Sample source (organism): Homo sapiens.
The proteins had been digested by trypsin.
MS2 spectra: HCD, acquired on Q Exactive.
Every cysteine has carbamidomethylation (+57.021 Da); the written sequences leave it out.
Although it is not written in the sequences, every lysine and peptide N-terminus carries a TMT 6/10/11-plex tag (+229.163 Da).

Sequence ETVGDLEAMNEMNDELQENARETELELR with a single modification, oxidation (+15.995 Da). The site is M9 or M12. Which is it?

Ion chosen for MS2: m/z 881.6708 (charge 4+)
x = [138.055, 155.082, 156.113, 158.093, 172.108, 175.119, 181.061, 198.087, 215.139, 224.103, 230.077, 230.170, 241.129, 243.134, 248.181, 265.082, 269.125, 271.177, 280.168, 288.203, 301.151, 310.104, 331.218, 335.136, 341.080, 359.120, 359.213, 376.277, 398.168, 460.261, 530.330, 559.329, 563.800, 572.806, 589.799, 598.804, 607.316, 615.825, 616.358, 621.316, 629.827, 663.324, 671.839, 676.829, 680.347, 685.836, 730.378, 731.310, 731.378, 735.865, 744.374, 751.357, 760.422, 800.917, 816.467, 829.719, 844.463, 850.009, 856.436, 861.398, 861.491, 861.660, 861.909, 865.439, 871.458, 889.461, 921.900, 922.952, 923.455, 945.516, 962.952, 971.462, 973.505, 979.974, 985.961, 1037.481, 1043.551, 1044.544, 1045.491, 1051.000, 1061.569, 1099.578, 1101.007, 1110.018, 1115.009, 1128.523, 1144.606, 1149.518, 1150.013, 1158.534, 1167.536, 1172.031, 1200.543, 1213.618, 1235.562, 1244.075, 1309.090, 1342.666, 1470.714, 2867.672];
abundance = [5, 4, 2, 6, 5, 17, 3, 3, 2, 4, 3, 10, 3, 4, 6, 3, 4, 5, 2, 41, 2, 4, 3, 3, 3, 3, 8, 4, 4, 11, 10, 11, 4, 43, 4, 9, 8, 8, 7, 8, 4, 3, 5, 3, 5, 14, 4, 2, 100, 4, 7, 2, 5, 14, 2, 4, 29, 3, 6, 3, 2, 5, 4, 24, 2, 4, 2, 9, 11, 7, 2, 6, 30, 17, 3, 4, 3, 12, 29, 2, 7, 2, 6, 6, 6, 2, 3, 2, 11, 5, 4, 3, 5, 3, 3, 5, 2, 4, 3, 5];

The site that agrees with y17++ at 1045.491 and y18++ at 1110.018 is M9 and not M12. The residue carrying it is M9: ETVGDLEAM[Oxidation]NEMNDELQENARETELELR.

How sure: probable
Ion assignments:
175.12: y1
288.20: y2
530.33: y4
760.42: y6
889.46: y7
615.83: y10++
680.35: y11++
744.37: y12++
800.92: y13++
865.44: y14++
922.95: y15++
979.97: y16++
1045.49: y17++
1110.02: y18++
359.21: b1
460.26: b2
559.33: b3
731.38: b5
844.46: b6
973.51: b7
1044.54: b8
158.09: y1-NH3
271.18: y2-NH3
871.46: y7-H2O
1099.58: y9-NH3
1213.62: y10-NH3
607.32: y10-NH3++
1342.67: y11-NH3
671.84: y11-NH3++
1470.71: y12-NH3
735.87: y12-NH3++
856.44: y14-H2O++
971.46: y16-NH3++
1101.01: y18-H2O++
1158.53: y19-NH3++
1309.09: b21-H2O++
331.22: a1
816.47: a6
945.52: a7
215.14: internal-LE-CO
230.08: internal-ND
243.13: internal-LE
359.12: internal-NDE
230.17: whole tag
923.46: y15++ isotope